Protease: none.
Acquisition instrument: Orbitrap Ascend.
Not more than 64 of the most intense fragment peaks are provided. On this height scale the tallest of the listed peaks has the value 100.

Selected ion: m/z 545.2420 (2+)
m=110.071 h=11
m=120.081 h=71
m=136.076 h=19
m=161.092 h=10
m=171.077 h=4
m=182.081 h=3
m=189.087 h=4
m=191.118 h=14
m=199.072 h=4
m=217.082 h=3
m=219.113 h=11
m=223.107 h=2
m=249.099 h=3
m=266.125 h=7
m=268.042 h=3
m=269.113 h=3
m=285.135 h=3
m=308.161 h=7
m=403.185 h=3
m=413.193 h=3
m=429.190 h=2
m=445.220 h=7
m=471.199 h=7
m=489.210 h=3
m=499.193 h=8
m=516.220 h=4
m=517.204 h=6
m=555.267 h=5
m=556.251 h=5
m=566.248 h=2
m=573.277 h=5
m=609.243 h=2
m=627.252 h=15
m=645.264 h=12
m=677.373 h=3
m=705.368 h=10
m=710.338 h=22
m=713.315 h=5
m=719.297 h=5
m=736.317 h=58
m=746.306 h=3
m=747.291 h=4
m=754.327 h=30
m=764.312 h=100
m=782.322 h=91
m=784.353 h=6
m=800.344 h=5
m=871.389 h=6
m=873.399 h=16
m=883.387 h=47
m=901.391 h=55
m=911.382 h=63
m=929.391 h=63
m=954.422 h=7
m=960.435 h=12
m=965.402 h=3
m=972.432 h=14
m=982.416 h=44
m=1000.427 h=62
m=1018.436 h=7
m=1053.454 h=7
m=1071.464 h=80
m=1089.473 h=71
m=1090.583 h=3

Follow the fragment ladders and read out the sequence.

With a charge of 2+, the precursor at m/z 545.2420 amounts to 1088.469 Da as a neutral molecule.

In the y series, reading runs from the C-terminus and begins at water plus a proton (19.018):
y2 161.092: +142.074 = possibly A + A
y3 308.161: +147.069 = F
y4 445.220: +137.059 = H
y5 573.277: +128.057 = Q
y6 710.338: +137.061 = H
y7 873.399: +163.061 = Y
y8 960.435: +87.036 = S
From the last y ion to the whole peptide (MH+): 129.04 = E

b ladder, read from the N-terminal end, beginning with a proton (1.007):
b2 217.082: +216.075 = maybe C + L/I, or D + T, or E + S; order not shown
b4 517.204: +300.122 = maybe H + Y, or N + W; order not shown
b5 645.264: +128.060 = Q
b6 782.322: +137.058 = H
b7 929.391: +147.069 = F
b8 1000.427: +71.036 = A
Last b ion to whole peptide (MH+, less water): 71.04 = A

Match: ESYHQHFAA, calculated mass 1088.468 Da.

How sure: high
Annotation:
110.071: immonium H
120.081: immonium F
136.076: immonium Y
161.092: y(2)
189.087: a(2)
191.118: int. FA-CO
199.072: b(2)-H2O
217.082: b(2)
219.113: int. FA
266.125: int. HQ
285.135: int. HF
308.161: y(3)
403.185: int. HQH
413.193: int. QHF
429.190: int. YHQ
445.220: y(4)
489.210: a(4)
499.193: b(4)-H2O
516.220: int. SYHQ
517.204: b(4)
556.251: y(5)-NH3
566.248: int. YHQH
573.277: y(5)
627.252: b(5)-H2O
645.264: b(5)
710.338: y(6)
754.327: a(6)
764.312: b(6)-H2O
782.322: b(6)
873.399: y(7)
901.391: a(7)
911.382: b(7)-H2O
929.391: b(7)
960.435: y(8)
972.432: a(8)
982.416: b(8)-H2O
1000.427: b(8)
1089.473: precursor